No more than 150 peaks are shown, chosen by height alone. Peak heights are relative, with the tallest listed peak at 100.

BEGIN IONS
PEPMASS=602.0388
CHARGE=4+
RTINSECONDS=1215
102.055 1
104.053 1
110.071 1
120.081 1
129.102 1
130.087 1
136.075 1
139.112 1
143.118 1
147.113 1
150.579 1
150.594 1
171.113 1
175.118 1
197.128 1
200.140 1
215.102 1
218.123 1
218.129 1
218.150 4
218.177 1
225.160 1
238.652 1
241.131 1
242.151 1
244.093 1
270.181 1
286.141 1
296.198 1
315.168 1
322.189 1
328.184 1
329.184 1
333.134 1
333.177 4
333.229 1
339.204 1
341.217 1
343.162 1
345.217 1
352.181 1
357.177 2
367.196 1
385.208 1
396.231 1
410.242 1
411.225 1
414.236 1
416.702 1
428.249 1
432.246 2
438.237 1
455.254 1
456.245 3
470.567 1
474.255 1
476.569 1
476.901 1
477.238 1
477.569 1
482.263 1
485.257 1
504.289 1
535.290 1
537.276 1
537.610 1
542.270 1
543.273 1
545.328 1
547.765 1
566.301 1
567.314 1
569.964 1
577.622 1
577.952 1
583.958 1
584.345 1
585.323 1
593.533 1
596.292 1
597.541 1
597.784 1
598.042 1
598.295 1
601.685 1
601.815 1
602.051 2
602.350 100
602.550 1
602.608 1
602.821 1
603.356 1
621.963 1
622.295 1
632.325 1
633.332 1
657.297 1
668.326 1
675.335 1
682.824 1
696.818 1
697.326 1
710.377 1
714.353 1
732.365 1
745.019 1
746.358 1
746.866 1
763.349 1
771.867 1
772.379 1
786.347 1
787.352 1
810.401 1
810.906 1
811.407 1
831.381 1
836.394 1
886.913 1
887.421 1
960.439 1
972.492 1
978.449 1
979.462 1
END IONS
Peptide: TRFVETEDEREVKEDGYFR (near certain, 99%)
Modifications: none
Calculated mass: 2404.1295 Da
Mass error: -1.4 ppm
Backbone bonds with an ion: 13 of 18
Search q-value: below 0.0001
Organism: Akkermansia muciniphila
Precursor neutral mass: 2404.126 Da
Stretches of unproven order: T1-V4, E9-E11
Fragment assignments: 175.118 -> y1; 322.189 -> y2; 485.257 -> y3; 542.270 -> y4; 657.297 -> y5; 786.347 -> y6; 714.353 -> y11++; 476.569 -> y11+++; 771.867 -> y12++; 836.394 -> y13++; 886.913 -> y14++; 504.289 -> b4; 633.332 -> b5; 978.449 -> b8; 696.818 -> b11++; 746.358 -> b12++; 810.401 -> b13++; 621.963 -> b15+++; 763.349 -> y12-NH3++; 241.131 -> b2-NH3; 960.439 -> b8-H2O; 597.541 -> parent-H2O++++; 597.784 -> parent-NH3++++; 102.055 -> E immonium; 120.081 -> F immonium; 136.075 -> Y immonium; 476.901 -> y11+++ isotope; 477.238 -> y11+++ 2nd isotope; 477.569 -> y11+++ 3rd isotope; 543.273 -> y4 isotope; 622.295 -> b15+++ isotope; 697.326 -> b11++ isotope; 746.866 -> b12++ isotope; 787.352 -> y6 isotope; 810.906 -> b13++ isotope; 811.407 -> b13++ 2nd isotope; 887.421 -> y14++ isotope

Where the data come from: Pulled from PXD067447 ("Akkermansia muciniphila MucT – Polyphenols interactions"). The sample originates from Akkermansia muciniphila ATCC BAA-835. Digestion of the proteins employed trypsin. Peptides were fragmented with HCD and the spectra were recorded on Orbitrap Exploris 480.